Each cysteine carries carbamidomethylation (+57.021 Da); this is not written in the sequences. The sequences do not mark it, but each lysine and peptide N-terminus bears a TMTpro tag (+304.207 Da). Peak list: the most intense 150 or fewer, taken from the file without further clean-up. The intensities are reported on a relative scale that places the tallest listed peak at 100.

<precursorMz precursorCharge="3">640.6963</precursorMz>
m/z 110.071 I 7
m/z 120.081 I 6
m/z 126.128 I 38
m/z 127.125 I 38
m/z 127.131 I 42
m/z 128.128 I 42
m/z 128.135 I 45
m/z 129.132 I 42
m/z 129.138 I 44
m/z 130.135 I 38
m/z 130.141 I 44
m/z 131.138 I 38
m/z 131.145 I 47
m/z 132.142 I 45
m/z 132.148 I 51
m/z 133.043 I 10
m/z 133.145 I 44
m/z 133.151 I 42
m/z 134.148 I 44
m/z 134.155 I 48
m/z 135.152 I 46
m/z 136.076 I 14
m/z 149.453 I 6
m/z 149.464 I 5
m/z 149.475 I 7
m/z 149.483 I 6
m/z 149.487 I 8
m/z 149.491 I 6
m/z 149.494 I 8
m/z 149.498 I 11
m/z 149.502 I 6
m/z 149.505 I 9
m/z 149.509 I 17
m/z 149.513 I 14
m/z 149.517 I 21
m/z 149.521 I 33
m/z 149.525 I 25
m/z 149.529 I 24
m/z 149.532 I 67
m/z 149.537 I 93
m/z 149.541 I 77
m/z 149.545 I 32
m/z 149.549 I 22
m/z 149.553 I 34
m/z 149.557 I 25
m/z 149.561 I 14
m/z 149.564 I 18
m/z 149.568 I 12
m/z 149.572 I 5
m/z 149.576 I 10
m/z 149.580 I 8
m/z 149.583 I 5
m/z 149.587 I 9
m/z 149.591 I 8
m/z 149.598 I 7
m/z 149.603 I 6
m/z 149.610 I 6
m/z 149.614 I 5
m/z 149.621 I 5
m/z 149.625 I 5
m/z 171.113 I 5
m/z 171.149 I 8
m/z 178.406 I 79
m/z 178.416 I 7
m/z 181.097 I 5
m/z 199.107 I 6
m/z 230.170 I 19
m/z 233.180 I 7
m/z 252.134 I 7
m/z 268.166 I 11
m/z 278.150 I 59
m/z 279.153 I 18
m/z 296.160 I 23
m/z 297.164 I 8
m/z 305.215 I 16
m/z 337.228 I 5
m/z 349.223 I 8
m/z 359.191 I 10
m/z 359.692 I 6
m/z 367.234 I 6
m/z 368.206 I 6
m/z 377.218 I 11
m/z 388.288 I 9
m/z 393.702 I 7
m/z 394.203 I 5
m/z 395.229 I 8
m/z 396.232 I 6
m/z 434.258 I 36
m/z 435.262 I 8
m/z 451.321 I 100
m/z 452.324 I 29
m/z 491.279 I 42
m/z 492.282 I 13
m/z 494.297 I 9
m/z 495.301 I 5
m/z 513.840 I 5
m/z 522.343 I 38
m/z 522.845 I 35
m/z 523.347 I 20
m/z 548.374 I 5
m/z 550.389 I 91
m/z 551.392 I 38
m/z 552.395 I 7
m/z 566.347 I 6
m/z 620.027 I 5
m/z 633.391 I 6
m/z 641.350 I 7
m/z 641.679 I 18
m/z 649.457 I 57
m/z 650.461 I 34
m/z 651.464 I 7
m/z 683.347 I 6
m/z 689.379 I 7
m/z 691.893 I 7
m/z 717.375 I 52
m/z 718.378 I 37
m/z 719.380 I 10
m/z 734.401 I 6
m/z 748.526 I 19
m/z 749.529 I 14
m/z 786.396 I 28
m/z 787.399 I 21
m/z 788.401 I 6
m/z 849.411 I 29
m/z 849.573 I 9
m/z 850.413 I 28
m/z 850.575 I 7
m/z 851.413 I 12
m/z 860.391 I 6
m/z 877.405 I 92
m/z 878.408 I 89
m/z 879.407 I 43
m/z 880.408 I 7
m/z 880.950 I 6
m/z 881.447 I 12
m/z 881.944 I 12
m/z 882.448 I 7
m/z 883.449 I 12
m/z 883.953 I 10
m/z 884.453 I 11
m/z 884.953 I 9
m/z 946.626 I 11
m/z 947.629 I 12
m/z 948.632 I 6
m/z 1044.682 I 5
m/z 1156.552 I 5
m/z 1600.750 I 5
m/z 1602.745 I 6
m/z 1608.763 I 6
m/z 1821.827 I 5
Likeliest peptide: EGPECPPTVVVK - 0.99
PTMs: only the fixed ones
Explained intensity: 63%
Backbone bonds with an ion: 10 of 11
Precursor neutral mass: 1919.067 Da
Assigned peaks:
| m/z | ion |
|---|---|
| 126.128 | tag reporter |
| 127.125 | tag reporter |
| 127.131 | tag reporter |
| 128.128 | tag reporter |
| 128.135 | tag reporter |
| 129.132 | tag reporter |
| 129.138 | tag reporter |
| 130.135 | tag reporter |
| 130.141 | tag reporter |
| 131.138 | tag reporter |
| 131.145 | tag reporter |
| 132.142 | tag reporter |
| 132.148 | tag reporter |
| 133.043 | Imm-C(cam) |
| 133.145 | tag reporter |
| 133.151 | tag reporter |
| 134.148 | tag reporter |
| 134.155 | tag reporter |
| 135.152 | tag reporter |
| 278.150 | internal-PPT-H2O |
| 279.153 | internal-PPT-H2O 13C |
| 296.160 | internal-PPT |
| 297.164 | internal-PPT 13C |
| 305.215 | cleaved tag |
| 395.229 | internal-PPTV |
| 434.258 | b(1) |
| 435.262 | b(1) 13C |
| 451.321 | y(1) |
| 452.324 | y(1) 13C |
| 491.279 | b(2) |
| 492.282 | b(2) 13C |
| 494.297 | internal-PPTVV |
| 495.301 | internal-PPTVV 13C |
| 522.343 | y(7)++ |
| 522.845 | y(7)++ 13C |
| 523.347 | y(7)++ 13C2 |
| 550.389 | y(2) |
| 551.392 | y(2) 13C |
| 552.395 | y(2) 13C2 |
| 649.457 | y(3) |
| 650.461 | y(3) 13C |
| 651.464 | y(3) 13C2 |
| 689.379 | a(4) |
| 717.375 | b(4) |
| 718.378 | b(4) 13C |
| 719.380 | b(4) 13C2 |
| 748.526 | y(4) |
| 749.529 | y(4) 13C |
| 849.411 | a(5) |
| 849.573 | y(5) |
| 850.413 | a(5) 13C |
| 850.575 | y(5) 13C |
| 851.413 | a(5) 13C2 |
| 877.405 | b(5) |
| 878.408 | b(5) 13C |
| 879.407 | b(5) 13C2 |
| 880.408 | b(5) 13C3 |
| 946.626 | y(6) |
| 947.629 | y(6) 13C |
| 948.632 | y(6) 13C2 |

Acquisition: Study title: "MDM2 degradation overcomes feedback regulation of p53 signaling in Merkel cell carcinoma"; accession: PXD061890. Source species: Homo sapiens. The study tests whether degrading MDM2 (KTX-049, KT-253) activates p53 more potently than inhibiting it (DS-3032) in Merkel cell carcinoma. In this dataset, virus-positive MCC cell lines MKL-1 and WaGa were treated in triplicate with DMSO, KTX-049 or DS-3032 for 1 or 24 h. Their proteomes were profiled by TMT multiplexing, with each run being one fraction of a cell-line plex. Cleaved with trypsin. How were the spectra acquired? On Orbitrap Fusion Lumos, using HCD.